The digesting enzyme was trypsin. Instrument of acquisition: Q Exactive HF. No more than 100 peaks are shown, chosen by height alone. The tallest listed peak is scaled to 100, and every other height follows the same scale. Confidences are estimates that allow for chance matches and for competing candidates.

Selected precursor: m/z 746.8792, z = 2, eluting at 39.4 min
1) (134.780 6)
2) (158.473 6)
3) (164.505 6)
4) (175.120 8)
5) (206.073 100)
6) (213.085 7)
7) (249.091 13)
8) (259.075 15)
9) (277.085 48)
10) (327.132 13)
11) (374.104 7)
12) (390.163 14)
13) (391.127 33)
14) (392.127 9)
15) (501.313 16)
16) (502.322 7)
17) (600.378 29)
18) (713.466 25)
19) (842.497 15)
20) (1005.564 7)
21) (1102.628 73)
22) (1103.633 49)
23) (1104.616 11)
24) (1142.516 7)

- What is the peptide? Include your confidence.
  M[+15.9949]ENPYEIVGVVAR
Match confidence: almost certain

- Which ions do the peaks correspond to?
  175.120: y1 | 501.313: y5 | 600.378: y6 | 713.466: y7 | 842.497: y8 | 1005.564: y9 | 1102.628: y10 | 277.085: b2 | 391.127: b3 | 213.085: b2-64 | 259.075: b2-18 | 327.132: b3-64 | 374.104: b3-17 | 249.091: a2 | 390.163: internal-PYE | 392.127: b3+i | 1103.633: y10+i

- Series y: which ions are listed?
  y1, y5, y6, y7, y8, y9 and y10.

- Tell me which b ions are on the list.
  b2 and b3.

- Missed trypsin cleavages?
  No missed sites.

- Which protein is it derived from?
  Enolase (eno, Q8U477), residues 1 to 13.